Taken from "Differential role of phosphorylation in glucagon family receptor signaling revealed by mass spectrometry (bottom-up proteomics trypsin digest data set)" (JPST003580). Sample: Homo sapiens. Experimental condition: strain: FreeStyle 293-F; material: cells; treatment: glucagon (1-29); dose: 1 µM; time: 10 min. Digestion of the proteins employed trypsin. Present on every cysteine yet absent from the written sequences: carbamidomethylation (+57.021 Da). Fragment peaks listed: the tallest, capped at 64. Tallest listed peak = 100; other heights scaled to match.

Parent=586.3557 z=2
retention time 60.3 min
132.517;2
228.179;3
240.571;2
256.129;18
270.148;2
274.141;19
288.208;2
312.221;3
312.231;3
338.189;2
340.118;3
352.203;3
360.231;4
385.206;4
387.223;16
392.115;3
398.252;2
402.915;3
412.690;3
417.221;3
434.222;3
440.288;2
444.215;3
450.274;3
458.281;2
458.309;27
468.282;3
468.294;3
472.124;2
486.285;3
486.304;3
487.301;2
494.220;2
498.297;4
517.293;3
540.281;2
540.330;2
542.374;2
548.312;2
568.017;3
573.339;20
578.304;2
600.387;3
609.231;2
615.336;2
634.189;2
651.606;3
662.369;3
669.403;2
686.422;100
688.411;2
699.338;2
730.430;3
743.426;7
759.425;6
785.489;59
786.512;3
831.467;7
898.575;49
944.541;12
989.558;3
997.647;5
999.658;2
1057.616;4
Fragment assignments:
mz,ion
288.208,y2
458.309,y4
573.339,y5
686.422,y6
785.489,y7
898.575,y8
997.647,y9
274.141,b3
387.223,b4
669.403,y6-NH3
256.129,b3-H2O
468.282,b5-H2O
312.231,VLV internal
Top hit: SSVLVIDGLLR, 99%
Modified residues: none; Molecular formula: C52H94N14O16; Protein: Glucagon receptor (GCGR, P47871); Species: Homo sapiens; Observed mass: 1170.697 Da; Cleavage: one end was not made by the enzyme; Order not fixed by the main ion series: G8-L9, L10-R11